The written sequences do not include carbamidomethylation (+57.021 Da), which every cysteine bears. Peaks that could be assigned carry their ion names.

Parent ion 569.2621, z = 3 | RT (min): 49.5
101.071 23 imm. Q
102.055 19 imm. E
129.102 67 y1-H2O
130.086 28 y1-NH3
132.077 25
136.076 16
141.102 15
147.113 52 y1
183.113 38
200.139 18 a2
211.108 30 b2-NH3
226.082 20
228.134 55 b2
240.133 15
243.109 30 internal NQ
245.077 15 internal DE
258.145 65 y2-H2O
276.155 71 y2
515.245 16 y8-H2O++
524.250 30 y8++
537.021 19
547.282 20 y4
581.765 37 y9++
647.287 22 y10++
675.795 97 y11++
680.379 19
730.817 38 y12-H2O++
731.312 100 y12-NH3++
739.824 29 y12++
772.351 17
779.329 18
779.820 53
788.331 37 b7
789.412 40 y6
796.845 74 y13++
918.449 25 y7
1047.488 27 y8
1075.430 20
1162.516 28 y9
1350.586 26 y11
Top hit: INQGMDEELERDEK (99%)
PTMs: none
Formula: C68H112N20O29S
Mass error: +1.2 ppm
Intensity explained: 80%
From protein: Pyruvate dehydrogenase E1 component subunit beta, mitochondrial (PDHB, P11177)
Species: Homo sapiens
Neutral mass: 1704.764 Da
Peptide ends: one end was not made by the enzyme

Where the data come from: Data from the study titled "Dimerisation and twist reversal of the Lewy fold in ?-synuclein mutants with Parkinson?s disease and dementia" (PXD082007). Sampled organism(s): Homo sapiens. Recorded for this sample: material: brain; extract: sarkosyl-insoluble fraction; method: label-free LC-MS/MS, Q Exactive Plus. Proteins were digested with trypsin. The method of fragmentation was HCD.